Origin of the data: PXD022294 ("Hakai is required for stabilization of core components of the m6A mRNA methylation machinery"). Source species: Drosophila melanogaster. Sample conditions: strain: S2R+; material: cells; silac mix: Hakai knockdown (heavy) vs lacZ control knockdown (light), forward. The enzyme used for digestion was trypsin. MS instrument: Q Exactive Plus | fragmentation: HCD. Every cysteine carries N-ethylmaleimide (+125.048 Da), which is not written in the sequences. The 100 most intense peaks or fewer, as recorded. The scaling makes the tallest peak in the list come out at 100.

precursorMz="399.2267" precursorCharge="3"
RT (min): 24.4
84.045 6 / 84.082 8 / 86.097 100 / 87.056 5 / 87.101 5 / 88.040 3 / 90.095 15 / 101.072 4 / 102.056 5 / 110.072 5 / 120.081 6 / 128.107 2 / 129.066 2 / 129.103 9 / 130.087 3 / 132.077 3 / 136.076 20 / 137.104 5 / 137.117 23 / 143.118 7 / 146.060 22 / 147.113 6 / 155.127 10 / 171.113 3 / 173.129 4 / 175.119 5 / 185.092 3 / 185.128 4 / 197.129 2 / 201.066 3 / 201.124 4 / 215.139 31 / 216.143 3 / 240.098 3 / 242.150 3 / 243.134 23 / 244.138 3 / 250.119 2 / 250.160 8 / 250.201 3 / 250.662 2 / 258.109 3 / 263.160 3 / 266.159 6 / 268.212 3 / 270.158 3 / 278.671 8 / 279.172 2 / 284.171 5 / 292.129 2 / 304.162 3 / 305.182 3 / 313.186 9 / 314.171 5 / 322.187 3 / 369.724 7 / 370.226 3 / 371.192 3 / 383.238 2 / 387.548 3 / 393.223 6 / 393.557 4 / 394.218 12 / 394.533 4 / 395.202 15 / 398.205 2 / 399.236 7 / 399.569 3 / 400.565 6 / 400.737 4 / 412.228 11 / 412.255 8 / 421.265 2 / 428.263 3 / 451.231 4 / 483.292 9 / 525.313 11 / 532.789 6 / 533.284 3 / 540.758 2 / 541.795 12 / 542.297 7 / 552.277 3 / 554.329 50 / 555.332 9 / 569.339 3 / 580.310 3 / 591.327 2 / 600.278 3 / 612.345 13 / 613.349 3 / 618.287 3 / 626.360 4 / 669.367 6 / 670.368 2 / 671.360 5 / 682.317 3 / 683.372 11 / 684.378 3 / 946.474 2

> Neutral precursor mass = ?
The calculation (m/z − 1.00728) × 3 returns 1194.658 Da.

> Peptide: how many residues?
10 residues.

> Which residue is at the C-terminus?
K (lysine).

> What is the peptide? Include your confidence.
LK[+8.0142]NYGSIQEK[+8.0142], 99%

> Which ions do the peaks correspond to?
* 86.097 = immonium L/I
* 137.117 = y1-H2O
* 136.076 = immonium Y
* 395.202 = y3-NH3
* 612.345 = y5
* 541.795 = y9++
* 394.218 = y3-H2O
* 525.313 = y4
* 412.228 = y3
* 155.127 = y1
* 542.297 = y9++ 13C
* 532.789 = y9-H2O++
* 84.045 = immonium E-H2O
* 669.367 = y6
* 266.159 = y2-H2O
* 393.223 = precursor-H2O+++
* 284.171 = y2
* 87.056 = immonium N
* 102.056 = immonium E
* 87.101 = immonium L/I 13C
* 671.360 = b6
* 101.072 = immonium Q
* 393.557 = precursor-H2O+++ 13C
* 263.160 = y4++
* 533.284 = y9-NH3++
* 613.349 = y5 13C
* 371.192 = internal IQE
* 250.201 = b2
* 946.474 = y8
* 670.368 = y6 13C

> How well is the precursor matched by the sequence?
That is an error of +0.3 ppm, since the calculated m/z is 399.2266.

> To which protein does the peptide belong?
Very long-chain specific acyl-CoA dehydrogenase, mitochondrial (CG7461-RB, C9QPI7), residues 363 to 372 (not unique: other genes encoding it, 1).

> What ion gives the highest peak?
m/z 86.097: immonium L/I, the immonium ion of leucine or isoleucine.

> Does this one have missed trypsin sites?
There are none.